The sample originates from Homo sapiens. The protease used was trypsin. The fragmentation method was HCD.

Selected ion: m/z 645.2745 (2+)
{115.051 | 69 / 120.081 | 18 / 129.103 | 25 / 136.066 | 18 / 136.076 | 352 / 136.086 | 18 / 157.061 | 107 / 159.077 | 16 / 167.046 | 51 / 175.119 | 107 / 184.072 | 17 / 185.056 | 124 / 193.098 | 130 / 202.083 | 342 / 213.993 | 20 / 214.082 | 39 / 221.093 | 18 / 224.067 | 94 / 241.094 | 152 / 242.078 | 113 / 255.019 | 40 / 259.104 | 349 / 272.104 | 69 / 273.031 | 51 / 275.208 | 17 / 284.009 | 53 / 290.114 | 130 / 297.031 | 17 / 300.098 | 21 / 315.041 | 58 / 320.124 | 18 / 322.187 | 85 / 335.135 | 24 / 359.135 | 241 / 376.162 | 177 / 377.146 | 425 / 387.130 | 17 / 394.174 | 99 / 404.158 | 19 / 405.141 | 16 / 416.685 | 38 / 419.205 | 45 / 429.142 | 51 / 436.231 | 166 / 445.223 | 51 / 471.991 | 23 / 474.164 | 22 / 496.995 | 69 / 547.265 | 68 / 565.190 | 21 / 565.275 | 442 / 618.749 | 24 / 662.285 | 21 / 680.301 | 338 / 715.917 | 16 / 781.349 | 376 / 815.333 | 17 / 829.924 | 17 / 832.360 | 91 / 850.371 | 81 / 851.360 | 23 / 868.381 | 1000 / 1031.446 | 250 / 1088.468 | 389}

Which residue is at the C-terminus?
It is arginine (R).

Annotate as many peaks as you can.
120.081 imm F, 136.076 imm Y, 175.119 y1, 184.072 b2-H2O, 185.056 b2-NH3, 193.098 internal GY-CO, 202.083 b2, 221.093 internal GY, 241.094 b3-H2O, 242.078 b3-NH3, 259.104 b3, 322.187 y2, 335.135 internal NGY, 404.158 b4-H2O, 405.141 b4-NH3, 419.205 y3-NH3, 436.231 y3, 547.265 y4-H2O, 565.275 y4, 662.285 y5-H2O, 680.301 y5, 781.349 y6, 850.371 y7-H2O, 851.360 y7-NH3, 868.381 y7, 1031.446 y8, 1088.468 y9

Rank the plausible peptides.
SNGYSTDENFR (confident, 99%)

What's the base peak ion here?
For m/z 868.381, the assignment is y7: the last 7 residues (STDENFR), charge 1+.